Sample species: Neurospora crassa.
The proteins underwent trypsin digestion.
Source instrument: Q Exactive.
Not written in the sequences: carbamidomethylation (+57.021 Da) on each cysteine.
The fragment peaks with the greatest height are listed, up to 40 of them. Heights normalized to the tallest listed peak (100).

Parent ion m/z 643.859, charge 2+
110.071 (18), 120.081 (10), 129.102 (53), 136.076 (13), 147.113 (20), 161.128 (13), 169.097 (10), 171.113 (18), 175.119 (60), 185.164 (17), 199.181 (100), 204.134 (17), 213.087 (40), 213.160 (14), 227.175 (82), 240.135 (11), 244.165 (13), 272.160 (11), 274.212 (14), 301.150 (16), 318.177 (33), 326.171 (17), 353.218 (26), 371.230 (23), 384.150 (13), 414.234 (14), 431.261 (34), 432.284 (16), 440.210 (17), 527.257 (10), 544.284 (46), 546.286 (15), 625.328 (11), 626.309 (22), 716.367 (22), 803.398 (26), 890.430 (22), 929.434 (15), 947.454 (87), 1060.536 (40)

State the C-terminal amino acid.
R, that is, arginine.

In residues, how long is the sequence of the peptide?
The peptide is 13 residues long.

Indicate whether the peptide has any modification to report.
No modification to report.

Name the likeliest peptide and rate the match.
ILIGSSATPSGQR
Certainty: 0.99

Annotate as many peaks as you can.
171.113 = internal IG | 175.119 = y1 | 199.181 = a2 | 227.175 = b2 | 371.230 = internal LIGS | 527.257 = y5-NH3 | 544.284 = y5 | 716.367 = y7 | 803.398 = y8 | 890.430 = y9 | 929.434 = y10-H2O | 947.454 = y10 | 1060.536 = y11

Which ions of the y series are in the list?
y1, y5, y7, y8, y9, y10 and y11.